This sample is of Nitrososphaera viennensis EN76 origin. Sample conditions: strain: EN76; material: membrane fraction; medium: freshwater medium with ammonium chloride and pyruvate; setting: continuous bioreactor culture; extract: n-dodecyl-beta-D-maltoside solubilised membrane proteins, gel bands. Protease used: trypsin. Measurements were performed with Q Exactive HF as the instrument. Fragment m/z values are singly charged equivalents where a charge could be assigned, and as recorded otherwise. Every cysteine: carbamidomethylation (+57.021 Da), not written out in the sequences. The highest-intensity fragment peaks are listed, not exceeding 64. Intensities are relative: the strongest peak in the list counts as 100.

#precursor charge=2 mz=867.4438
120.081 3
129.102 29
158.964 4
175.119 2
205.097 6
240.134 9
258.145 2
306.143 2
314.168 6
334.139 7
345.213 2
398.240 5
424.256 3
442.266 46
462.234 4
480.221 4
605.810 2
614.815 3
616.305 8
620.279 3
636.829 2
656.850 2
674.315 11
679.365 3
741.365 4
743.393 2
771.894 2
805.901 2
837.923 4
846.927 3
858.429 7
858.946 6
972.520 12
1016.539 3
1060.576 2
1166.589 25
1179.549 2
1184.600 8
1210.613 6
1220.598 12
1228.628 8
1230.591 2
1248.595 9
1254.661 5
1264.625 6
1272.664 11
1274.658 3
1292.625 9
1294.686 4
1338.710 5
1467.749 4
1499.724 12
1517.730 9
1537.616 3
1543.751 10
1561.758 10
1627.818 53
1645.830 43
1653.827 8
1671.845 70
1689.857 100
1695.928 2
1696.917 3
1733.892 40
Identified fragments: no ion series assigned
Likeliest peptide: no confident match